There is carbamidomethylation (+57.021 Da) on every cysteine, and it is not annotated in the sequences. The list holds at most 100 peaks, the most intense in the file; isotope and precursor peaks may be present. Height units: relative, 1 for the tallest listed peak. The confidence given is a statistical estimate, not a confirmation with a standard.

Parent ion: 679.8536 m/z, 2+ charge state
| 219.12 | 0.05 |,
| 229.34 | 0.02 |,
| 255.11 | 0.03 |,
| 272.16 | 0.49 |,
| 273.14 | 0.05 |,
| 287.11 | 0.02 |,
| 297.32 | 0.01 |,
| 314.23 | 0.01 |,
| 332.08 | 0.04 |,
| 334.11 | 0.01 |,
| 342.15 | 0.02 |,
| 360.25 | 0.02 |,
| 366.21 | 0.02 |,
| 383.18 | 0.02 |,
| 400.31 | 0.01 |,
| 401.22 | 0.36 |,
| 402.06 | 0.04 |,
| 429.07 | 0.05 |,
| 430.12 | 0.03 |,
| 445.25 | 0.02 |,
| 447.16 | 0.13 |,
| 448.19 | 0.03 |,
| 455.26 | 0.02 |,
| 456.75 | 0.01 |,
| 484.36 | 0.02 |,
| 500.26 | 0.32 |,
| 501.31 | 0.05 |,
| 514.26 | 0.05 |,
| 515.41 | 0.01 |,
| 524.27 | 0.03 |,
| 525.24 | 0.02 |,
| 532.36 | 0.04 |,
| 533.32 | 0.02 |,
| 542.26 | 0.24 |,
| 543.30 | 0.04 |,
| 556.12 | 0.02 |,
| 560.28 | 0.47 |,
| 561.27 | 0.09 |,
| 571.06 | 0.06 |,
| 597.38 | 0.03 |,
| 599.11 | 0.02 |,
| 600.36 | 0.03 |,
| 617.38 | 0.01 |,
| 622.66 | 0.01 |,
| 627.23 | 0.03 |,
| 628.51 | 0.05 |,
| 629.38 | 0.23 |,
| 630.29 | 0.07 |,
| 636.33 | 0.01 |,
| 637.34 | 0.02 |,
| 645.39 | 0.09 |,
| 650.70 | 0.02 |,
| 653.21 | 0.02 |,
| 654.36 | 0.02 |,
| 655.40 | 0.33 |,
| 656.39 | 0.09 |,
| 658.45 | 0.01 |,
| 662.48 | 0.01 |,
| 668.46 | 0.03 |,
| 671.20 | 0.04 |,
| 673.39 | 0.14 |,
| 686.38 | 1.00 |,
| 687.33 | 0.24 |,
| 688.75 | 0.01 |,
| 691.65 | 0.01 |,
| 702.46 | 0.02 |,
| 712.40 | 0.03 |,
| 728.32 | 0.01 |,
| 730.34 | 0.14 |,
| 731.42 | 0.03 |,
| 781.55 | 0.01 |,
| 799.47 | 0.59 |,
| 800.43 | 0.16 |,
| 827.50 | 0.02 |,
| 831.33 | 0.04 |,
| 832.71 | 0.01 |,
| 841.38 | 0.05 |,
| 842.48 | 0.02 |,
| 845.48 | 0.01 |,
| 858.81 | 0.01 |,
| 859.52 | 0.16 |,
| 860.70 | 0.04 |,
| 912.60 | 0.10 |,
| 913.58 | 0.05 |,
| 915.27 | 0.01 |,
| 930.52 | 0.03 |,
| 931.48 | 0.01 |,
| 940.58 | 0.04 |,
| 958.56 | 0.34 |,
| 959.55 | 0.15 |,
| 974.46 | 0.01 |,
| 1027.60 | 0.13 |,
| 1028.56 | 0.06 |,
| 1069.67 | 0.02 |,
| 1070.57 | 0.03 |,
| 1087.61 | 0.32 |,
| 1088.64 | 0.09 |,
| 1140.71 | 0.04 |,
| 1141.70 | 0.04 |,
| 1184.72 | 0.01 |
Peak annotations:
mz,ion
219.12,b2
255.11,y2-17
272.16,y2
332.08,b3
383.18,y3-18
401.22,y3
402.06,y3 13C
447.16,b4
448.19,b4 13C
500.26,y4
501.31,y4 13C
514.26,y9^2
532.36,a5
542.26,b5-18
560.28,b5
561.27,b5 13C
629.38,y5
630.29,y5 13C
645.39,a6
655.40,b6-18
656.39,b6-18 13C
673.39,b6
686.38,y6
687.33,y6 13C
712.40,b7-18
730.34,b7
731.42,b7 13C
799.47,y7
800.43,y7 13C
841.38,b8-18
842.48,b8-18 13C
859.52,b8
860.70,b8 13C
912.60,y8
913.58,y8 13C
930.52,a9
940.58,b9-18
958.56,b9
959.55,b9 13C
1027.60,y9
1028.56,y9 13C
1069.67,b10-18
1087.61,b10
1088.64,b10 13C
1140.71,y10
Top hit: SMLDIIGEVEPR
Confidence: 0.99
Competing matches: none found
Modified residues: none
Monoisotopic mass: 1357.6912 Da
Error: +1.1 ppm
Cleavages seen: 9 of 11
Order not shown by the fragments: S1-M2, P11-R12

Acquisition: The sample was sourced from Cutibacterium granulosum DSM 20700. The proteins had been digested by trypsin. Spectra were recorded on Orbitrap Fusion Lumos using CID fragmentation. Fragment m/z values are accurate only to about 0.5.